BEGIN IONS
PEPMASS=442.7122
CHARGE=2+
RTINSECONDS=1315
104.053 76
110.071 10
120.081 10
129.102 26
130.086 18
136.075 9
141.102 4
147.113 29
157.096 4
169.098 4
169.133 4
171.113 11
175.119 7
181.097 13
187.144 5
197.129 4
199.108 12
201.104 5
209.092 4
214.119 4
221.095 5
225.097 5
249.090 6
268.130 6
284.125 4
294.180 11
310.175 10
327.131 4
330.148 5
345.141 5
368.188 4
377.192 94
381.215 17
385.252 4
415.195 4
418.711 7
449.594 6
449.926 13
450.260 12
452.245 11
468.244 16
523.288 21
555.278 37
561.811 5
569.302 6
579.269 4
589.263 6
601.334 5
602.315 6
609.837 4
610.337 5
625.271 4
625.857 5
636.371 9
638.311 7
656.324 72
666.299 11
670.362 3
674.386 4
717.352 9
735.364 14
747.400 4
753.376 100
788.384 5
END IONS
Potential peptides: {"MPTSSSFK": "firm, 99%"}
Mods: none
Formula: C38H61N9O13S
Share of listed intensity explained: 67%
Bonds covered: 7 of 7
Measured neutral mass: 883.410 Da
Ion assignments:
  147.113 y1
  294.180 y2
  381.215 y3
  468.244 y4
  555.278 y5
  656.324 y6
  753.376 y7
  377.192 y7 2+
  330.148 b3
  129.102 y1-H2O
  130.086 y1-NH3
  638.311 y6-H2O
  735.364 y7-H2O
  368.188 y7-H2O 2+
  201.104 a2
  171.113 int PT-CO
  181.097 int PT-H2O
  199.108 int PT
  104.053 immonium M
  120.081 immonium F

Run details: Fragmentation was carried out by HCD. No biological sample was used; the peptides were synthesised.